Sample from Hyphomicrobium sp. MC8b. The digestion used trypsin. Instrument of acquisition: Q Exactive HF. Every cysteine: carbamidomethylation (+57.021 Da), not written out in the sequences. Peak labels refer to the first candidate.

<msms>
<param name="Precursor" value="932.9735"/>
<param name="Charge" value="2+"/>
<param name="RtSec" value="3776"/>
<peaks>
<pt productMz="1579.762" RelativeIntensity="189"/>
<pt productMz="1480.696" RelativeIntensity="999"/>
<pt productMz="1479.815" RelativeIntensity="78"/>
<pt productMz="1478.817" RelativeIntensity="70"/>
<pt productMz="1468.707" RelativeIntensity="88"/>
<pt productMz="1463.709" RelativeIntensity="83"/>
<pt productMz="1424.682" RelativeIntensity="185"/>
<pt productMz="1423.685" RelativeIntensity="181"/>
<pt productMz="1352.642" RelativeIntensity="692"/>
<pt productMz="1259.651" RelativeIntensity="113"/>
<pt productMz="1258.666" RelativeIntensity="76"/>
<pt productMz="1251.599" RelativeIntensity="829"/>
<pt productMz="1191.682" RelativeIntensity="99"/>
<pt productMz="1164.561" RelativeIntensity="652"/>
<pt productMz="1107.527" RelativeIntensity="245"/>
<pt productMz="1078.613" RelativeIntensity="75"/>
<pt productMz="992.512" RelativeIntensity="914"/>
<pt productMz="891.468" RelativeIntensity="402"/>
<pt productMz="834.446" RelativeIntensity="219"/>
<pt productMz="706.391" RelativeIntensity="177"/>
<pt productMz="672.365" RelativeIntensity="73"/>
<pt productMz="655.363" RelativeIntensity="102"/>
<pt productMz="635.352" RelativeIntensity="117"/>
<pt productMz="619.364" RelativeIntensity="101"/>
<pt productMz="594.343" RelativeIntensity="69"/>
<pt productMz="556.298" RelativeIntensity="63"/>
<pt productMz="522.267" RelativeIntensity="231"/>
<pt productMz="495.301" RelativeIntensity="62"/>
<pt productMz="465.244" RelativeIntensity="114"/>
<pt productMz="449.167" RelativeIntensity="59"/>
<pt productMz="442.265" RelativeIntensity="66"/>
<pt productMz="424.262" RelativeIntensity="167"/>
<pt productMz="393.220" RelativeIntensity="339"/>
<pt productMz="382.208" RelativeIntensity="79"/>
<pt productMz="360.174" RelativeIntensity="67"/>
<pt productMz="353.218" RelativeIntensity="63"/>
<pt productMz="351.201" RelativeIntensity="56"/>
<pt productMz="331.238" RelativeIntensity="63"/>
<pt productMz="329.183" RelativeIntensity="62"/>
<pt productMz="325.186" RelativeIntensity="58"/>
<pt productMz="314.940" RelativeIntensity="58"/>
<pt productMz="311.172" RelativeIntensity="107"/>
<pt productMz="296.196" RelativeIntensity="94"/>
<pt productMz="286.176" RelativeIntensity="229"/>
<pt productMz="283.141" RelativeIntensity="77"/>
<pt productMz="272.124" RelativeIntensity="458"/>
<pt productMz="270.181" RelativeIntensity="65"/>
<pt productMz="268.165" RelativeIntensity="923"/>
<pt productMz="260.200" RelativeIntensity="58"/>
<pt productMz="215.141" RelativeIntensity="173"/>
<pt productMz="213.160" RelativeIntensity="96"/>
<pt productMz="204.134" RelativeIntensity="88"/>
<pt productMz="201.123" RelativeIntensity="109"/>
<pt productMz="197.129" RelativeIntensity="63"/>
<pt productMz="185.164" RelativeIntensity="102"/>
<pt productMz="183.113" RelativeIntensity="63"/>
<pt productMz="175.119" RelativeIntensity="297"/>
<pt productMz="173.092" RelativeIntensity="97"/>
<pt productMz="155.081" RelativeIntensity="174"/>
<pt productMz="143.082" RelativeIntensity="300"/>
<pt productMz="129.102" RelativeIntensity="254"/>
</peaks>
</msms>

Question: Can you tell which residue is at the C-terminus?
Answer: R (arginine).

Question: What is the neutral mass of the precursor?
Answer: 1863.932 Da, which is the difference m/z − 1.00728 multiplied by 2.

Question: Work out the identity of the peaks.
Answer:
  175.119 y1
  393.220 y3
  522.267 y4
  635.352 y5
  706.391 y6
  834.446 y8
  891.468 y9
  992.512 y10
  1107.527 y11
  1164.561 y12
  1251.599 y13
  1352.642 y14
  1423.685 y15
  1480.696 y16
  1579.762 y17
  173.092 b2
  286.176 b3
  442.265 b5
  155.081 b2-H2O
  268.165 b3-H2O
  424.262 b5-H2O
  495.301 b6-H2O
  143.082 AA internal
  185.164 IV-CO internal
  197.129 TI-H2O internal
  213.160 IV internal
  215.141 TI internal
  270.181 IVG internal
  329.183 VGAT internal
  1424.682 y15 M+1

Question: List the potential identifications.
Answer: ATIVGATSGDTGGAAIEAFR
Certainty: 99%
Other possibilities: none